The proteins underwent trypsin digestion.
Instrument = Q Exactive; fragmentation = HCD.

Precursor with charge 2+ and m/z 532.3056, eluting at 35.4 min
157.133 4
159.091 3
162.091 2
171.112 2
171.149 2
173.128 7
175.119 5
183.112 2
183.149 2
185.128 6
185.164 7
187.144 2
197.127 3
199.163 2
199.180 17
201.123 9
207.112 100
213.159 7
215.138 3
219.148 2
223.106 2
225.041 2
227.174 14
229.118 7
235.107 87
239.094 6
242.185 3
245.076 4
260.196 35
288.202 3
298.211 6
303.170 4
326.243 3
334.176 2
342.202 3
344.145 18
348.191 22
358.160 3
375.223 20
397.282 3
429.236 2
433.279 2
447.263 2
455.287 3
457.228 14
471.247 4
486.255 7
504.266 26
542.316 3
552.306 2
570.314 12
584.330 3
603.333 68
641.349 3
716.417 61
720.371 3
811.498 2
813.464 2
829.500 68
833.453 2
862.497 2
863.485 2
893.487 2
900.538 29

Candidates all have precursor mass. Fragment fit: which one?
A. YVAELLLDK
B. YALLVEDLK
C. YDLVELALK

B, sequence YALLVEDLK.

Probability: 99%
Fragment matches: 260.196 y2, 375.223 y3, 504.266 y4, 603.333 y5, 716.417 y6, 829.500 y7, 900.538 y8, 235.107 b2, 348.191 b3, 242.185 y2-H2O, 486.255 y4-H2O, 207.112 a2, 157.133 AL-CO internal, 185.128 AL internal, 185.164 LV-CO internal, 199.180 LL-CO internal, 201.123 VE-CO internal, 213.159 LV internal, 227.174 LL internal, 229.118 VE internal, 245.076 ED internal, 298.211 ALL internal, 326.243 LLV internal, 342.202 LVE internal, 344.145 VED internal, 358.160 EDL internal, 397.282 ALLV internal, 455.287 LLVE internal, 457.228 LVED internal